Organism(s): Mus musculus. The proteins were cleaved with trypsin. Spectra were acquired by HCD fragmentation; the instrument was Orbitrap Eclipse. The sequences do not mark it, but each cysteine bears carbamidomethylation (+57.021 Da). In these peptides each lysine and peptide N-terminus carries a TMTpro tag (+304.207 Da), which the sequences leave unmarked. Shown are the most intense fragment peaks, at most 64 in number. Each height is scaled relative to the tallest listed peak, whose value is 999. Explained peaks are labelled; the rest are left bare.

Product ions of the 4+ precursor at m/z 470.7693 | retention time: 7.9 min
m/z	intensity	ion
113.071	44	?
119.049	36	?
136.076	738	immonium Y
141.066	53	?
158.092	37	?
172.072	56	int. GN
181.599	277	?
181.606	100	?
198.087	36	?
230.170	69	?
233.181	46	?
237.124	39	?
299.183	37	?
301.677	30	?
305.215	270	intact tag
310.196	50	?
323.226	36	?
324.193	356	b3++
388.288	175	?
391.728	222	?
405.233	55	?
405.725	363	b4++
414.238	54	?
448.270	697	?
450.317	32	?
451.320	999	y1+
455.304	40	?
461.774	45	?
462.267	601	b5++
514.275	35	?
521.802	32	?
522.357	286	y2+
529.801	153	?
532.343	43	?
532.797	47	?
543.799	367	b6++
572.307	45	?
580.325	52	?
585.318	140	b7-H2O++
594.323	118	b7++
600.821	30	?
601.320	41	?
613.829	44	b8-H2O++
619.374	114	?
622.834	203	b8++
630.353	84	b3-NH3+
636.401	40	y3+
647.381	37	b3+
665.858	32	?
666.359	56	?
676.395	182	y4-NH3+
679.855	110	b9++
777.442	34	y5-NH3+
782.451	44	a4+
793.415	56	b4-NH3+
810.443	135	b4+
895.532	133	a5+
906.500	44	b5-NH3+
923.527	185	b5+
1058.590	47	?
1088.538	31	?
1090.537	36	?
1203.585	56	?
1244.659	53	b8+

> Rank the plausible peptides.
RGEYIYTGNAK (very strong)

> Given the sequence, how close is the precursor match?
Calc. m/z 470.7685, error +1.7 ppm.

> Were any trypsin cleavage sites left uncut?
Uncut after R1; total 1.

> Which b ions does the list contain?
b3, b4, b5, b6, b7, b8 and b9.